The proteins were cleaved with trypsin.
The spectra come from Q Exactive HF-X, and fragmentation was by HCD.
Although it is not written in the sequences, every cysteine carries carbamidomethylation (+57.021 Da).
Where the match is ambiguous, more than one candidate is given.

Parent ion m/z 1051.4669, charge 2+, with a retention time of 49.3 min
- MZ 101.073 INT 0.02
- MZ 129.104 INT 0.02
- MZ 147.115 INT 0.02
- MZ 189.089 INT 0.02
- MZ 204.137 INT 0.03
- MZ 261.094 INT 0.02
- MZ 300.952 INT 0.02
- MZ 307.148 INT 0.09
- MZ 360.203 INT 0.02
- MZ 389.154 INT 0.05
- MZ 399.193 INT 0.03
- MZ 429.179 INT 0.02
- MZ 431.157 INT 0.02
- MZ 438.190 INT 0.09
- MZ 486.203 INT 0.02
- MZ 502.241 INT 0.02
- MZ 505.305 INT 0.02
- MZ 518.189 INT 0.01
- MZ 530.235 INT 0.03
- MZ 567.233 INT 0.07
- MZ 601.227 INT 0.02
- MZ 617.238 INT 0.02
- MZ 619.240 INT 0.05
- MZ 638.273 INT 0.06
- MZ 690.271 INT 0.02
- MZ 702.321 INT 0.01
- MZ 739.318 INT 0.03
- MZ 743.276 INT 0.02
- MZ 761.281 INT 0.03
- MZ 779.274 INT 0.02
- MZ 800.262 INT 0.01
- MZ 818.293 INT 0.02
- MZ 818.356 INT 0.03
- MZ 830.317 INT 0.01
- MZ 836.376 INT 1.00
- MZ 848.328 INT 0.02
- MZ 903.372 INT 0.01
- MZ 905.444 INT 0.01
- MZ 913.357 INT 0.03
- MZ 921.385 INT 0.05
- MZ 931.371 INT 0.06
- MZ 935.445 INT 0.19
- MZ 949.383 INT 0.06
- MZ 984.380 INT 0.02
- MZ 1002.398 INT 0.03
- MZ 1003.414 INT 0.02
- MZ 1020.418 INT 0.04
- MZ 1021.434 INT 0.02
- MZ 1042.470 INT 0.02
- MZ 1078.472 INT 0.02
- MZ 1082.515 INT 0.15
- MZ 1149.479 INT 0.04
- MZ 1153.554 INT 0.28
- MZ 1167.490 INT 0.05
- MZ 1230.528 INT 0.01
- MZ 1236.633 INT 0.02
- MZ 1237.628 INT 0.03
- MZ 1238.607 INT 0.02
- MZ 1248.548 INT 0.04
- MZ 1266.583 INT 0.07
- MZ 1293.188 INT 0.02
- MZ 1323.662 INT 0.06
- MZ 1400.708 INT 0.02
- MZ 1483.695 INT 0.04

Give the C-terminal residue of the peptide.
It is lysine (K).

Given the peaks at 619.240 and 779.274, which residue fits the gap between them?
Subtraction gives 160.034, which matches the residue mass of cysteine (C) with carbamidomethylation (160.031).

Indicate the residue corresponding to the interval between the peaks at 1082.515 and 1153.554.
Delta = 71.039; match: alanine (A) (residue mass 71.037).

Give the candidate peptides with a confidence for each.
1. TSGSGGGDCGIAFVPTAEMCK (0.99)

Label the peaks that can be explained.
129.104,y1-H2O
147.115,y1
189.089,b2
307.148,y2
399.193,internal-PTAE
429.179,b6-H2O
438.190,y3
486.203,b7-H2O
530.235,internal-PTAEM
567.233,y4
601.227,b8-H2O
619.240,b8
638.273,y5
690.271,internal-PTAEMC
739.318,y6
779.274,b9
836.376,y7
921.385,a11
931.371,b11-H2O
935.445,y8
949.383,b11
1020.418,b12
1042.470,prec-H2O++
1082.515,y9
1149.479,b13-H2O
1153.554,y10
1167.490,b13
1248.548,b14-H2O
1323.662,y12
1483.695,y13
Further peaks fit a co-eluting peptide: MEQLAEYGNGQFEVTTVGK/2 at m/z 1051.02, with y2 204.137, b2 261.094, b3 389.154, b4 502.241, y5 505.305, b6 702.321, y12 1236.633